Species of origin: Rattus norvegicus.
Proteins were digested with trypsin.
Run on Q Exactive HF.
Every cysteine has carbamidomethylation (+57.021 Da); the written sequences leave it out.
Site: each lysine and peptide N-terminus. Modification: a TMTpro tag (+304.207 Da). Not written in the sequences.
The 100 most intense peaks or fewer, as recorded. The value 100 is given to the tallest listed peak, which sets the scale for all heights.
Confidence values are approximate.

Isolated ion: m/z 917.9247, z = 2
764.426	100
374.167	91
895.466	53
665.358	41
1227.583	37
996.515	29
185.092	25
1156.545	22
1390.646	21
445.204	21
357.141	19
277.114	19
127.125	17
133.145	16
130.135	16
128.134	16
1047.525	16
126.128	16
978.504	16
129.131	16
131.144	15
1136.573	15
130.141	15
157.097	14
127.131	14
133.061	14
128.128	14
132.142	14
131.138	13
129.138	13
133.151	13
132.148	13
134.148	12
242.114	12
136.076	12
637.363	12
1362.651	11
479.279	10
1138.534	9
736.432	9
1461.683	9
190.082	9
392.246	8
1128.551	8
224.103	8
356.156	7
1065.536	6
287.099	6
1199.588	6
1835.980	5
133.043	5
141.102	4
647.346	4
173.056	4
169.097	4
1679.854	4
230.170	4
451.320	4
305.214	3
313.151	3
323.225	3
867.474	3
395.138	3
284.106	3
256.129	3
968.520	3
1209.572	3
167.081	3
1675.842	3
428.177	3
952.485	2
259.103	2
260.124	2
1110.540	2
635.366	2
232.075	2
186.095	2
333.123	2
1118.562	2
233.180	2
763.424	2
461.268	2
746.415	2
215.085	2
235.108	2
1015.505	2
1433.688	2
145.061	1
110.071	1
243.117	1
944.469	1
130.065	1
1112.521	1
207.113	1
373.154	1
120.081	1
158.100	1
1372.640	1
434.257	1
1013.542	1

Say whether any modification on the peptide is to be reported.
No.

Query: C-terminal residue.
It is asparagine (N).

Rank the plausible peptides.
SSWVMTCAYAPSGN
Conf.: 0.99

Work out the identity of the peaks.
| m/z | ion |
|---|---|
| 126.128 | reporter |
| 127.125 | reporter |
| 127.131 | reporter |
| 128.128 | reporter |
| 128.134 | reporter |
| 129.131 | reporter |
| 129.138 | reporter |
| 130.135 | reporter |
| 130.141 | reporter |
| 131.138 | reporter |
| 131.144 | reporter |
| 132.142 | reporter |
| 132.148 | reporter |
| 133.043 | immonium C(cam) |
| 133.145 | reporter |
| 133.151 | reporter |
| 134.148 | reporter |
| 136.076 | immonium Y |
| 141.102 | internal-AP-28 |
| 145.061 | internal-SG |
| 157.097 | internal-PS-28 |
| 158.100 | internal-PS-28 isotope |
| 167.081 | internal-PS-18 |
| 169.097 | internal-AP |
| 173.056 | y2-17 |
| 185.092 | internal-PS |
| 186.095 | internal-PS isotope |
| 190.082 | y2 |
| 207.113 | internal-AY-28 |
| 224.103 | internal-PSG-18 |
| 232.075 | internal-CA |
| 235.108 | internal-AY |
| 242.114 | internal-PSG |
| 243.117 | internal-PSG isotope |
| 256.129 | internal-APS |
| 259.103 | y3-18 |
| 277.114 | y3 |
| 305.214 | whole tag |
| 313.151 | internal-APSG |
| 333.123 | internal-TCA |
| 356.156 | y4-18 |
| 357.141 | y4-17 |
| 374.167 | y4 |
| 392.246 | b1 |
| 395.138 | internal-CAY |
| 428.177 | y5-17 |
| 445.204 | y5 |
| 461.268 | b2-18 |
| 479.279 | b2 |
| 637.363 | a3 |
| 647.346 | b3-18 |
| 665.358 | b3 |
| 736.432 | a4 |
| 746.415 | b4-18 |
| 764.426 | b4 |
| 867.474 | a5 |
| 895.466 | b5 |
| 968.520 | a6 |
| 978.504 | b6-18 |
| 996.515 | b6 |
| 1128.551 | a7 |
| 1138.534 | b7-18 |
| 1156.545 | b7 |
| 1199.588 | a8 |
| 1209.572 | b8-18 |
| 1227.583 | b8 |
| 1362.651 | a9 |
| 1372.640 | b9-18 |
| 1390.646 | b9 |
| 1433.688 | a10 |
| 1461.683 | b10 |

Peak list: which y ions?
y2, y3, y4 and y5.

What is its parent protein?
Guanine nucleotide-binding protein G(I)/G(S)/G(T) subunit beta-2 (Gnb2, P54313), residues 97 to 110 (shared; other genes: 4).

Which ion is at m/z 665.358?
It is b3 at m/z 665.358: the first 3 residues (SSW), charge 1+.